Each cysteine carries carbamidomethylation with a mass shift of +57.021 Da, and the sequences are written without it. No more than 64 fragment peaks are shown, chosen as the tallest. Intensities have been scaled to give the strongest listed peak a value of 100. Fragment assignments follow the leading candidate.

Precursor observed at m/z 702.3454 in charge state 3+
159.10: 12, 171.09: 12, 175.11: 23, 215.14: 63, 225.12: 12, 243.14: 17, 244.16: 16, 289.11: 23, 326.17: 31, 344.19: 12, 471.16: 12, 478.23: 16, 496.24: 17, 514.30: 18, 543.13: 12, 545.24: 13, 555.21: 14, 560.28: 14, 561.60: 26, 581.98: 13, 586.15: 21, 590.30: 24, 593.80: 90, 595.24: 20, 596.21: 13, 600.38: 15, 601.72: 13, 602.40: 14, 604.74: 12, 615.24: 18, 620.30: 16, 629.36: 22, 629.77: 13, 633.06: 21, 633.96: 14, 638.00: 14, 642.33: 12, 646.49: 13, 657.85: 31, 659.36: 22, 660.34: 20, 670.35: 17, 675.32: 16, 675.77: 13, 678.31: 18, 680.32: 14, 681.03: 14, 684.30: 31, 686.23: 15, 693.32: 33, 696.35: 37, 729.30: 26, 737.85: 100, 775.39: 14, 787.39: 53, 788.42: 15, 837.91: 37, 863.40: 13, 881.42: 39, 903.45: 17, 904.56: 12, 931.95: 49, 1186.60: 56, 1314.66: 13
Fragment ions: 775.39 is y6+ | 903.45 is y7+ | 1186.60 is y10+ | 1314.66 is y12+ | 737.85 is y13++ | 787.39 is y14++ | 837.91 is y15++ | 881.42 is y16++ | 931.95 is y17++ | 243.14 is b2+ | 514.30 is y4-NH3+ | 225.12 is b2-H2O+ | 326.17 is b3-H2O+ | 215.14 is a2+ | 696.35 is parent-H2O+++
ID: ELTSTVCGAPSVQDEEVKR (confidence 0.99)
Mods: only the fixed ones; Elemental formula: C86H145N25O34S; Monoisotopic mass: 2104.0106 Da; Explained intensity: 38%; Cleavages seen: 9 of 18; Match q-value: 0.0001; Protein match: AP2 domain transcription factor AP2VIIa-6 (AP2VIIA6, S8F2Z9); Taxon: Toxoplasma gondii; Neutral mass: 2104.014 Da; Stretches of unproven order: E1-L2, G8-A9, P10-V12, D14-R19

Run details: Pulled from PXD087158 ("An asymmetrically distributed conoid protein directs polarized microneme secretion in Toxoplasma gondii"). The sample was taken from Toxoplasma gondii ME49. Biotinylated proteins enriched on streptavidin magnetic beads, separated by SDS-PAGE, in-gel reduced, alkylated and trypsin-digested; peptides analysed by LC-MS/MS on Orbitrap Astral and Orbitrap Eclipse. The sample: extract: streptavidin enrichment of biotinylated proteins, in-gel tryptic digest. Digestion: trypsin.